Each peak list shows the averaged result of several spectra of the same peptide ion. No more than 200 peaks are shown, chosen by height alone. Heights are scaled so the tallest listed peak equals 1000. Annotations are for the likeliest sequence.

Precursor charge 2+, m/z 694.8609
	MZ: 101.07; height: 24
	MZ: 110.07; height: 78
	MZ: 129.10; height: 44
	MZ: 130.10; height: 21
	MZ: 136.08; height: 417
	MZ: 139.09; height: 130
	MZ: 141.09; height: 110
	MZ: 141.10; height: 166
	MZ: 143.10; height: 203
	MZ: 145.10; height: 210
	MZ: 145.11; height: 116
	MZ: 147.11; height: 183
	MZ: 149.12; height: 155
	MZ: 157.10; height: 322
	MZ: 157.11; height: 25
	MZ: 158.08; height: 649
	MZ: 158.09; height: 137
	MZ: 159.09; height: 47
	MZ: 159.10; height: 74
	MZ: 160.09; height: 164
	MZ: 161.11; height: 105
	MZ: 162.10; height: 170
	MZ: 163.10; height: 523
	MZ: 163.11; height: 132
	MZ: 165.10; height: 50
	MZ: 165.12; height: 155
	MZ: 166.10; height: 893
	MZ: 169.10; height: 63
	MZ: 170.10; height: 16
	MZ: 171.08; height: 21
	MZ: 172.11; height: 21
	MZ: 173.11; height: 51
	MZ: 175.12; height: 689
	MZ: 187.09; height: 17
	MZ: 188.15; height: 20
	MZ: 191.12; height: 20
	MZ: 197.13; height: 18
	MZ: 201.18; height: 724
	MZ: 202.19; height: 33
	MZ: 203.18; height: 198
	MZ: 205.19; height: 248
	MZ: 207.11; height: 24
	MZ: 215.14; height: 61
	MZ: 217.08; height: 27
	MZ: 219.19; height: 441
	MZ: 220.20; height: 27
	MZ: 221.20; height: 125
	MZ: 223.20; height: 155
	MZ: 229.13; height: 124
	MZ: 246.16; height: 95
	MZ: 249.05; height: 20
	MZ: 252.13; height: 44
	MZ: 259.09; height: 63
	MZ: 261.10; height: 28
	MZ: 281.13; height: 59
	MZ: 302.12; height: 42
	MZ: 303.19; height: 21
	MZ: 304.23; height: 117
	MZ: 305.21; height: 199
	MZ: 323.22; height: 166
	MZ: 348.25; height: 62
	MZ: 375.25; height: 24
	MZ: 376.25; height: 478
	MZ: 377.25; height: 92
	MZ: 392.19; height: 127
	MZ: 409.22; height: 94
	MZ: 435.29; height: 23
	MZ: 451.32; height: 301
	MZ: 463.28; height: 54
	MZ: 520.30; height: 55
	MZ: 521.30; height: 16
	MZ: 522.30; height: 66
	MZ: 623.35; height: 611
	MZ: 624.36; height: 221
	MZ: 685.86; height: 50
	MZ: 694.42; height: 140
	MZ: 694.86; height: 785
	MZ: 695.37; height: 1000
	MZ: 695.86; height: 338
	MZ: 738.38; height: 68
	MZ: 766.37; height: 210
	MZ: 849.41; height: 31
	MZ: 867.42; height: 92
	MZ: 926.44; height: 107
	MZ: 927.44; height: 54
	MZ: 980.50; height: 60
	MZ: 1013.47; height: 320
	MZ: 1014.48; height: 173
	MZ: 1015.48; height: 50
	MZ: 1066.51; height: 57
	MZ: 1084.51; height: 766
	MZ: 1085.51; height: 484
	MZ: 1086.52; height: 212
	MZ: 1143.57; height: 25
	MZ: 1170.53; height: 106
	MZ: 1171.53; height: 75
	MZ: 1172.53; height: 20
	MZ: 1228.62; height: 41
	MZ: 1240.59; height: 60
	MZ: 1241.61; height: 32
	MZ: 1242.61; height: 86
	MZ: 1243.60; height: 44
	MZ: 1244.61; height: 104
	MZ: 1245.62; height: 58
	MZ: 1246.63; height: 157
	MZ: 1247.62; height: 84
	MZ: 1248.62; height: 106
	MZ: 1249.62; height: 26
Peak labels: y1 175.12 | y2 246.16 | y3 409.22 | y4 522.30 | y5 623.35 | y6 738.38 | y8 926.44 | y9 1013.47 | b1 376.25 | b2 463.28 | b3 520.30 | b5 766.37 | b6 867.42 | b7 980.50 | b8 1143.57 | y1-H2O 157.11 | y1-NH3 158.09 | y2-NH3 229.13 | y3-NH3 392.19 | b6-H2O 849.41 | a1 348.25 | a2 435.29 | parent-H2O²⁺ 685.86 | parent²⁺ 694.86 | imm Y 136.08 | whole tag 305.21 | b1 13C 377.25 | b3 13C 521.30 | y5 13C 624.36 | parent²⁺ 13C 695.37 | parent²⁺ 13C2 695.86 | y8 13C 927.44 | y9 13C 1014.48 | y9 13C2 1015.48
Matches:
1) [iTRAQ8plex]-ASGMDTLYAR - 0.99
Modifications: an iTRAQ 8-plex tag on the N-terminus
Calculated monoisotopic mass: 1387.7073 Da
Share of listed intensity explained: 40%
Cleavages seen: 9 of 9
Protein: Glucans biosynthesis glucosyltransferase H (mdoH, P62517)
Taxon: Escherichia coli
Residues whose order the peaks leave open: none

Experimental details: Source organism: Escherichia coli. Ion dissociation was performed by HCD.